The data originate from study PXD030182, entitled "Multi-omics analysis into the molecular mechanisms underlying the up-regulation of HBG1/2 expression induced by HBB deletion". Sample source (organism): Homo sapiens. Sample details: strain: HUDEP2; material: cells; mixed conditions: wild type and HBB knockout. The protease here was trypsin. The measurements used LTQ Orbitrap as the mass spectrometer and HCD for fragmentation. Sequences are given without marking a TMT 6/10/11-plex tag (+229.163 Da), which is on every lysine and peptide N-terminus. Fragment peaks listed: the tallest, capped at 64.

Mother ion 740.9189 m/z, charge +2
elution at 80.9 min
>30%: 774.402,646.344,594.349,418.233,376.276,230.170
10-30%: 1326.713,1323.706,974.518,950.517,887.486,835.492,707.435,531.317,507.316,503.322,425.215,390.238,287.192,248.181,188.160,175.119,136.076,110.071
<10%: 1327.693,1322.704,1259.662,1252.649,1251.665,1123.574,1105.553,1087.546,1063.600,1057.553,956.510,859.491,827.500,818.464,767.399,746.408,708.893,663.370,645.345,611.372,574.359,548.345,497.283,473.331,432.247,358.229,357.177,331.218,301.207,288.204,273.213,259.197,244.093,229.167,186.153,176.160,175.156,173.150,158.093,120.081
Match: GMIDQISMK (almost certain)
PTMs: only the fixed ones
Formula: C58[13C]8H115N13[15N]2O18S2
Intensity explained: 68%
From protein: Mis18-binding protein 1 (MIS18BP1, Q6P0N0)
Organism: Homo sapiens
Neutral mass: 1479.823 Da
Residues whose order the peaks leave open: none
Ion assignments: 230.17 whole tag, 244.09 int. DQ, 259.20 a1, 287.19 b1, 357.18 int. IDQ, 376.28 y1, 390.24 a2, 418.23 b2, 503.32 a3, 507.32 y2, 531.32 b3, 594.35 y3, 646.34 b4, 707.44 y4, 746.41 a5, 774.40 b5, 818.46 y5-NH3, 835.49 y5, 859.49 a6, 887.49 b6, 950.52 y6, 956.51 b7-H2O, 974.52 b7, 1063.60 y7, 1087.55 b8-H2O, 1105.55 b8